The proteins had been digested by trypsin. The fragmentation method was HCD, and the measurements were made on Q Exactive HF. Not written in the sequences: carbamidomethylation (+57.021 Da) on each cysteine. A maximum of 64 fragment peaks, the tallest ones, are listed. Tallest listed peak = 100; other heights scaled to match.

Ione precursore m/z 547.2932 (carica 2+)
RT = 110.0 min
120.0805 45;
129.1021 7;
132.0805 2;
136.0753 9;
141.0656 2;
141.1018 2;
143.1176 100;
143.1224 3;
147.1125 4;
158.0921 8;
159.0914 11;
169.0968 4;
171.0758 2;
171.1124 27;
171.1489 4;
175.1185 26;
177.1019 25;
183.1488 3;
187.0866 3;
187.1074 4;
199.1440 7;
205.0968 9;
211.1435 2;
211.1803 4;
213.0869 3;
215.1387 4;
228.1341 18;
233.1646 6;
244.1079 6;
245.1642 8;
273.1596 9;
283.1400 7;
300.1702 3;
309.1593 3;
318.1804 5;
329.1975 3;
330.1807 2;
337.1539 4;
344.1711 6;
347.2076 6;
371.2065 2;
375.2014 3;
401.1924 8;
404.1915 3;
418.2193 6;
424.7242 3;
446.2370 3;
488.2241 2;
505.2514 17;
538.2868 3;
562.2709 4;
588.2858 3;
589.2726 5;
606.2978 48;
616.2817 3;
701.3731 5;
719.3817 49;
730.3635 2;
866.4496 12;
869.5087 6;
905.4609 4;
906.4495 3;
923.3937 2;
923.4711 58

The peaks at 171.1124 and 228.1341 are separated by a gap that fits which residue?
The gap amounts to 57.0217; the matching residue is glycine (G) at residue mass 57.0215.

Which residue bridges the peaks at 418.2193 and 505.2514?
Gap 87.0321: serine (S), residue mass 87.0320.

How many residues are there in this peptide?
10 residues in total.

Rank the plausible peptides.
{"GIGFLTSGWR": "99%"}

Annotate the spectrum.
y1 175.1185
y3 418.2193
y4 505.2514
y5 606.2978
y6 719.3817
y7 866.4496
y8 923.4711
b2 171.1124
b3 228.1341
b4 375.2014
y1-17 158.0921
y2-17 344.1711
y3-17 401.1924
y4-17 488.2241
y5-18 588.2858
y5-17 589.2726
y6-18 701.3731
y7-18(2+) 424.7242
y8-18 905.4609
y8-17 906.4495
a2 143.1176
a4 347.2076
p-18(2+) 538.2868
internal-GF-28 177.1019
internal-GF 205.0968
internal-LT 215.1387
internal-GW 244.1079
internal-IGF 318.1804
Imm-F 120.0805
Imm-W 159.0914